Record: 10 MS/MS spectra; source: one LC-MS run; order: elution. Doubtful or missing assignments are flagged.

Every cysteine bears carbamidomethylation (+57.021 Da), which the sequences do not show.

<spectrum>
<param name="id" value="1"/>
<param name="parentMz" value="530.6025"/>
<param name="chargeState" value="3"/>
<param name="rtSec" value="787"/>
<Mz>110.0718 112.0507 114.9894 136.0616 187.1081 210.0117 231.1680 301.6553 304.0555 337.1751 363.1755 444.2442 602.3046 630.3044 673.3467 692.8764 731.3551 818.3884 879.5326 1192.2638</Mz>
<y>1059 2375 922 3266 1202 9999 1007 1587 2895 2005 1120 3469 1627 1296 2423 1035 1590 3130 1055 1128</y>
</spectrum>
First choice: PQHPAAAVSTADPAEK (fairly confident)
Labelled peaks:
imm(H) 110.0718
int(VS) 187.1081
b6++ 301.6553
b7++ 337.1751
b3 363.1755
y4 444.2442
b6 602.3046
y6 630.3044
b7 673.3467
y7 731.3551
y8 818.3884

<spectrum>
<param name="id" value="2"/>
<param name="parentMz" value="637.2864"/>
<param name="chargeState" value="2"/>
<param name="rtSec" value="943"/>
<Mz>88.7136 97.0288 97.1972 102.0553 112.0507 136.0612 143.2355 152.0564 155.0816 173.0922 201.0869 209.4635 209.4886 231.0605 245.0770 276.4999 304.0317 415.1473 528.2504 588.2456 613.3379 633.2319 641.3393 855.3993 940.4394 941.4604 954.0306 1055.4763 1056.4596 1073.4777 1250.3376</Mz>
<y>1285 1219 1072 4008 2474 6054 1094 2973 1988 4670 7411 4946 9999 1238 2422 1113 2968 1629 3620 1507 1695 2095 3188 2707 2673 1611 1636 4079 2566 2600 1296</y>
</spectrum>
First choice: AENGRLPSDDEA (fairly confident)
Labelled peaks:
imm(E) 102.0553
a2 173.0922
b2 201.0869
int(PSDD) 415.1473
b5 528.2504
a6 613.3379
y6 633.2319
b6 641.3393
b9 940.4394
b10 1055.4763
y10-NH3 1056.4596
y10 1073.4777

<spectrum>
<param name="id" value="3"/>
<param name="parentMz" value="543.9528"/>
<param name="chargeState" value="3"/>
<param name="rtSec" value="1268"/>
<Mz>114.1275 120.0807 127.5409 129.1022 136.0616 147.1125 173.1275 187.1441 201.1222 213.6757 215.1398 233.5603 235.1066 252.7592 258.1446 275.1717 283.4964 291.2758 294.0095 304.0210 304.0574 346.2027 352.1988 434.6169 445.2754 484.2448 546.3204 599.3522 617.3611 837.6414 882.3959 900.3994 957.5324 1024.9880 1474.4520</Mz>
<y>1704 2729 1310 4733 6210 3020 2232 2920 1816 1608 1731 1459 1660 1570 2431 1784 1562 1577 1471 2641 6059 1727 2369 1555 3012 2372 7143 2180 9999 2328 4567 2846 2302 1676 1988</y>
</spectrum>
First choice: TIHSDTSGTLATVAQK (confident)
Labelled peaks:
y1-H2O 129.1022
y1 147.1125
int(TV-CO) 173.1275
a2 187.1441
int(TV) 201.1222
b2 215.1398
y2-NH3 258.1446
y2 275.1717
y3 346.2027
b3 352.1988
y4 445.2754
y5 546.3204
y6-H2O 599.3522
y6 617.3611
b9-H2O 882.3959
b9 900.3994
y10-H2O 957.5324

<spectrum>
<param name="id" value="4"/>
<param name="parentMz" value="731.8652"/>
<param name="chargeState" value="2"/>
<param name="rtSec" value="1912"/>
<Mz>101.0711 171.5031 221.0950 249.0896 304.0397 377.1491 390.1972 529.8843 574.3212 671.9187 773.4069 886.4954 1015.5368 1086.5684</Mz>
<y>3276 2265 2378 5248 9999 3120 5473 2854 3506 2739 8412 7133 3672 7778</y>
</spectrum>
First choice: M[Oxidation]TQAELAQAINEK (confident)
Labelled peaks:
imm(Q) 101.0711
a2 221.0950
b2 249.0896
b3 377.1491
y3 390.1972
y5 574.3212
y7 773.4069
y8 886.4954
y9 1015.5368
y10 1086.5684

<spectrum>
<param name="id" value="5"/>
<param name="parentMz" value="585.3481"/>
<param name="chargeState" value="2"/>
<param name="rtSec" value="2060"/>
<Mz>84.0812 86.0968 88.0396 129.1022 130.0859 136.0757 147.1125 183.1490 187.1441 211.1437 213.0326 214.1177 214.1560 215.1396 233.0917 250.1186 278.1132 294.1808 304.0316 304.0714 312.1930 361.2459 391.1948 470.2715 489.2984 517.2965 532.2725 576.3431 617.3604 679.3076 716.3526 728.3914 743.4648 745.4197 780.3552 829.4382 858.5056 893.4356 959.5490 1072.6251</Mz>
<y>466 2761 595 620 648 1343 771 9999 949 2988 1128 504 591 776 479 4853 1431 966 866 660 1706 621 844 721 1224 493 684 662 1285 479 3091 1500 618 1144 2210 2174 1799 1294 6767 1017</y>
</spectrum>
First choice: PITLQQGATLK (confident)
Labelled peaks:
imm(K-NH3) 84.0812
imm(L/I) 86.0968
y1-H2O 129.1022
y1-NH3 130.0859
y1 147.1125
a2 183.1490
int(IT-CO) 187.1441
b2 211.1437
int(IT) 215.1396
b3-H2O 294.1808
b3 312.1930
y3 361.2459
y5 489.2984
parent-H2O++ 576.3431
y6 617.3604
y7-NH3 728.3914
y7 745.4197
y8 858.5056
y9 959.5490
y10 1072.6251

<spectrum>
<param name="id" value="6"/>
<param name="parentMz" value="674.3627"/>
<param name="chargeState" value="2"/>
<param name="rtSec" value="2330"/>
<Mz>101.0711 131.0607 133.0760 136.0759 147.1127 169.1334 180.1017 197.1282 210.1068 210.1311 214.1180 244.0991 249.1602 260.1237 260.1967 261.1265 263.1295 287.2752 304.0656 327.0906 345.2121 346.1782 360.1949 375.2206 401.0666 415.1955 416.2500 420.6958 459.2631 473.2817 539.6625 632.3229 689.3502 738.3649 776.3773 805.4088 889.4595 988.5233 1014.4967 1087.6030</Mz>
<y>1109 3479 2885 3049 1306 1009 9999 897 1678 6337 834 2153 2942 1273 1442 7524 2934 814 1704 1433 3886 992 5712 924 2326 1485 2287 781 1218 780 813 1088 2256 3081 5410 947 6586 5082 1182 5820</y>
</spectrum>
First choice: LM[Oxidation]VVLSGTDAPTK (confident)
Labelled peaks:
y1 147.1127
b2-CH4SO 197.1282
b2 261.1265
y3 345.2121
int(M[Oxidation]VV) 346.1782
b3 360.1949
y4 416.2500
b4 459.2631
y6 632.3229
y7 689.3502
y8 776.3773
y9 889.4595
y10 988.5233
y11 1087.6030

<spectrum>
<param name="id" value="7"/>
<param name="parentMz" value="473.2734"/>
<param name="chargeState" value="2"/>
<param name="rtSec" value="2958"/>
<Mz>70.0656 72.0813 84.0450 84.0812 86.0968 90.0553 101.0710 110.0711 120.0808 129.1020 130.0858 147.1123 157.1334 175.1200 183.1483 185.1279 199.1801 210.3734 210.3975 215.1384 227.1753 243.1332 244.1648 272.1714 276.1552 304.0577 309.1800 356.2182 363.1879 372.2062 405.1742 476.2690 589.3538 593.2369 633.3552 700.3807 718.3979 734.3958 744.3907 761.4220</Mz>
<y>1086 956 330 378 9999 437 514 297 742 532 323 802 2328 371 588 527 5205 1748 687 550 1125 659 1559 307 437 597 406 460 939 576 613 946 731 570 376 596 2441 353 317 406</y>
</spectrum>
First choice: ALQEFLPK (tentative)
Labelled peaks:
imm(P) 70.0656
imm(E-H2O) 84.0450
imm(K-NH3) 84.0812
imm(L/I) 86.0968
imm(Q) 101.0710
imm(F) 120.0808
y1-H2O 129.1020
y1-NH3 130.0858
y1 147.1123
a2 157.1334
b2 185.1279
y2 244.1648
y6-H2O++ 372.2062
int(QEF) 405.1742
y5 633.3552
y6-NH3 744.3907
y6 761.4220

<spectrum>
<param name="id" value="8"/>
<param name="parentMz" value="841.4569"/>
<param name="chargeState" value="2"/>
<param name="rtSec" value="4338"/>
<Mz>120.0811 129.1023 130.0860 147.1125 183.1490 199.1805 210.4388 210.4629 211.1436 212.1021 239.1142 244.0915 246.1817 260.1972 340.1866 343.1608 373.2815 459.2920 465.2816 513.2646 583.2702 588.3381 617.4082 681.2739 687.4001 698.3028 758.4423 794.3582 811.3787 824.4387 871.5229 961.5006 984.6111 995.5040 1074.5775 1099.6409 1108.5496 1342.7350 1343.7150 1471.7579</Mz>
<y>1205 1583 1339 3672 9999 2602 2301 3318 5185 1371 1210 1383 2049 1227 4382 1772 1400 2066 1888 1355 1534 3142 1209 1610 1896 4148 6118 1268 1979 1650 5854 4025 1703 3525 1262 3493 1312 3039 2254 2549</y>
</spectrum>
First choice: PLENEDIIAVENVVK (confident)
Labelled peaks:
y1-H2O 129.1023
y1-NH3 130.0860
y1 147.1125
a2 183.1490
b2 211.1436
int(EN) 244.0915
y2 246.1817
b3 340.1866
int(VEN) 343.1608
y4 459.2920
b5 583.2702
y5 588.3381
b6-NH3 681.2739
y6 687.4001
b6 698.3028
y7 758.4423
b7-NH3 794.3582
b7 811.3787
y8 871.5229
y9 984.6111
b9 995.5040
y10 1099.6409
y12 1342.7350
y13 1471.7579

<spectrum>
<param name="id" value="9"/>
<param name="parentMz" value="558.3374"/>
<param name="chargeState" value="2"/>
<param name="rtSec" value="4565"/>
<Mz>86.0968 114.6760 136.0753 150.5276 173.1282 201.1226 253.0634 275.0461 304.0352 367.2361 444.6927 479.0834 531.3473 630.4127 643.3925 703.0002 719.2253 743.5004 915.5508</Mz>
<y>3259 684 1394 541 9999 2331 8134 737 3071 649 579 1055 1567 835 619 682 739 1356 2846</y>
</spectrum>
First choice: SLGDLVLATVK (fairly confident)
Labelled peaks:
imm(L/I) 86.0968
a2 173.1282
b2 201.1226
y5 531.3473
y6 630.4127
y7 743.5004
y9 915.5508

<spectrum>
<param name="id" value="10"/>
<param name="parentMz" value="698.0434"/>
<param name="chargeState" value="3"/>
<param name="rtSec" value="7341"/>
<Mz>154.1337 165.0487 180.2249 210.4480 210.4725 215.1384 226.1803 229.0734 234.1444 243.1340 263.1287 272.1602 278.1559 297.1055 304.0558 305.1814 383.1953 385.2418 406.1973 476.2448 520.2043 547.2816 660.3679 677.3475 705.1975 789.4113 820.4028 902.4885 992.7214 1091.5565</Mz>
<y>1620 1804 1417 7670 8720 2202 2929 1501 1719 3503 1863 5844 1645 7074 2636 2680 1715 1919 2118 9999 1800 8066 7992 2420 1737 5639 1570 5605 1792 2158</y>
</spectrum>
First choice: SAILEYLTAEVLELAGNASK (confident)
Labelled peaks:
int(LT) 215.1384
y2 234.1444
int(LE) 243.1340
b3 272.1602
y3 305.1814
b4 385.2418
int(LEY) 406.1973
y5 476.2448
y6 547.2816
y7 660.3679
b6 677.3475
y8 789.4113
y9 902.4885
b10 1091.5565

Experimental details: The origin of the sample is Toxoplasma gondii. Parasite lysates immunoprecipitated with anti-Ty or anti-myc on protein A beads; iST kit (IP) or urea/trypsin in-solution digestion (input); nanoLC C18 90 min gradient, Q Exactive HF, data-dependent HCD. The peptides come from proteins digested with trypsin. These spectra were measured on Q Exactive HF.